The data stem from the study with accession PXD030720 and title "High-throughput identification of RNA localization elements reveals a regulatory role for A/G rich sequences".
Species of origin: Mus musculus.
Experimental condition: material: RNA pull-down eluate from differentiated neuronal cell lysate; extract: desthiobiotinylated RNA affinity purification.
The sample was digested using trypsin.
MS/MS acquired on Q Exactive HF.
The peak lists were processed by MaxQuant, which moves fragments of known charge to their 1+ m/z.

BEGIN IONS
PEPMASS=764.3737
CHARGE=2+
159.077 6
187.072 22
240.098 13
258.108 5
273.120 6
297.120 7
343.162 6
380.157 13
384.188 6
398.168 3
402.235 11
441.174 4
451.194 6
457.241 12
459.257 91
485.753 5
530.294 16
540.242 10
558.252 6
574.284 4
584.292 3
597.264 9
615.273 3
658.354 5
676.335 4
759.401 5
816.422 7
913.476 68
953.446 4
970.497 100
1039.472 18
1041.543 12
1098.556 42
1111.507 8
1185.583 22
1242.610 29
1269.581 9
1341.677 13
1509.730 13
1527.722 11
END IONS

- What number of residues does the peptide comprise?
  The peptide has 18 residues.

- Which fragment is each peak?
  m/z 970.497: y11
m/z 459.257: y5
m/z 913.476: y10
m/z 1098.556: y13
m/z 1242.610: y15
m/z 1185.583: y14
m/z 187.072: b2
m/z 530.294: y6
m/z 1341.677: y16
m/z 1041.543: y12
m/z 457.241: y10++
m/z 402.235: y4
m/z 540.242: b7-H2O
m/z 597.264: b8-H2O
m/z 816.422: y9
m/z 343.162: b4
m/z 384.188: internal-PGTQ
m/z 273.120: internal-GSGA
m/z 159.077: a2
m/z 558.252: b7
m/z 658.354: y7
m/z 485.753: y11++
m/z 759.401: y8
m/z 615.273: b8
m/z 584.292: y14-H2O++

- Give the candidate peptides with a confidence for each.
  GEVGSGAGPGTQAGPSAK
Estimated probability: 99%
Also possible: none in contention

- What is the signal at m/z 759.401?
  The peak at m/z 759.401 is assigned to y8, which represents the last 8 residues (TQAGPSAK), charge 1+.